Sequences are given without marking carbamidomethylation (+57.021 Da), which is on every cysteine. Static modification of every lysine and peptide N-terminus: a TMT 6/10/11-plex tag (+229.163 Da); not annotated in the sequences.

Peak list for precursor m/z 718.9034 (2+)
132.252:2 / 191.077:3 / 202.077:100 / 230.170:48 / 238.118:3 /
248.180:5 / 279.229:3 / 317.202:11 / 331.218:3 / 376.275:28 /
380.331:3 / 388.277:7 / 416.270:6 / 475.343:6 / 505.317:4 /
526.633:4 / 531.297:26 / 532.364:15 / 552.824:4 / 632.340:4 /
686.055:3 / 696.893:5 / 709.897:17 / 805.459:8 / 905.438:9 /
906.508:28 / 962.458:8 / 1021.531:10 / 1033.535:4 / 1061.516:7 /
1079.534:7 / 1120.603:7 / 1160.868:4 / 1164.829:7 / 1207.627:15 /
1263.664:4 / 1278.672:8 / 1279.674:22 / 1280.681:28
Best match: SVDTSGEGVK (near certain, 99%)
Modified residues: only the fixed ones
Molecular formula: C55[13C]8H107N13[15N]2O22
Calculated monoisotopic mass: 1435.7924 Da
Precursor error: -0.1 ppm
Precursor neutral mass: 1435.792 Da
Cleavage: one end was not made by the enzyme
Residues whose order the peaks leave open: S5-E7
Fragment annotation: tag ion = 230.17 | b1 = 317.20 | y1 = 376.28 | a2 = 388.28 | b2 = 416.27 | y2 = 475.34 | b3 = 531.30 | y3 = 532.36 | b4 = 632.34 | prec-H2O++ = 709.90 | y6 = 805.46 | b7 = 905.44 | y7 = 906.51 | b8 = 962.46 | y8 = 1021.53 | y9 = 1120.60

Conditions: Sampled organism(s): Chryseobacterium sp. P567. Sample details: strain: WX1; material: cells; time: 24 h; medium: doxycycline degradation medium. The proteins had been digested by trypsin. Instrument: Orbitrap Exploris 480 (fragmentation by HCD).